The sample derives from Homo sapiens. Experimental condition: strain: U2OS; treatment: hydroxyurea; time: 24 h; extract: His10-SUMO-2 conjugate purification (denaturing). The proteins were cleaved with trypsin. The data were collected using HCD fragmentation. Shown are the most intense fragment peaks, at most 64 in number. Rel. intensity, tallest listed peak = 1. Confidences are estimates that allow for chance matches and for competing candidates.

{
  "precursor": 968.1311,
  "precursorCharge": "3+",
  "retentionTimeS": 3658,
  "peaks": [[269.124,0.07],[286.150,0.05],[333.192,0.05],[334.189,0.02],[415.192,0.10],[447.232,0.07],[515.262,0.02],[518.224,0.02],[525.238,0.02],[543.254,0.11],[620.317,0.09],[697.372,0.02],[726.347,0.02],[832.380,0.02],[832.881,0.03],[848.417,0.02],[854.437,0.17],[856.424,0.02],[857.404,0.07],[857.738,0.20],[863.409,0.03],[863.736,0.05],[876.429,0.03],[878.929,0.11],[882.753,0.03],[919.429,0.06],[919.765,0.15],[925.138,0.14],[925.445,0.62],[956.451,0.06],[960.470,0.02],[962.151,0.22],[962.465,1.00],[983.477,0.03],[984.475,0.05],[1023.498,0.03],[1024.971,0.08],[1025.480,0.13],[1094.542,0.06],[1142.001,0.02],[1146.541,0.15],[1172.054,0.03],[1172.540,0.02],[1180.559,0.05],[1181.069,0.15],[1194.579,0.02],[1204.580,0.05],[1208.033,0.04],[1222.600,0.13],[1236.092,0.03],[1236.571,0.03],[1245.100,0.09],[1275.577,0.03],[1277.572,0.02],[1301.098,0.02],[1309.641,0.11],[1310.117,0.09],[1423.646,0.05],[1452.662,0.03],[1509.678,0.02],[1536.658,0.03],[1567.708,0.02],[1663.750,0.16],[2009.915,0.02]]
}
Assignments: 269.124 is b(2)-NH3, 286.150 is b(2), 333.192 is y(2), 415.192 is b(3), 447.232 is b(7)^2, 518.224 is internal PGSFE, 525.238 is b(4)-H2O, 543.254 is b(4), 620.317 is b(10)^2, 697.372 is internal PPRFAQ, 832.380 is y(13)^2, 832.881 is y(13)^2+i, 854.437 is y(6), 876.429 is b(7)-NH3, 878.929 is b(15)^2, 962.465 is precursor-NH3^3, 983.477 is y(7), 1023.498 is b(8)-NH3, 1024.971 is b(17)^2, 1025.480 is b(17)^2+i, 1094.542 is b(9)-NH3, 1146.541 is y(8), 1172.054 is y(19)-NH3^2, 1180.559 is y(19)^2, 1181.069 is y(19)^2+i, 1222.600 is b(10)-NH3, 1236.092 is y(20)-NH3^2, 1275.577 is y(9), 1509.678 is y(11), 1663.750 is y(13), 2009.915 is y(16)
Candidate: EREQPPRFAQPGSFEYEYAMRWK (prob. 99%)
Mods: none; Matched intensity: 55%; Cleavages seen: 11 of 22; Protein's organism: Homo sapiens; Order not shown by the fragments: E1-R2, P5-R7, F8-Q10, P11-G12, S13-F14, Y18-R21, W22-K23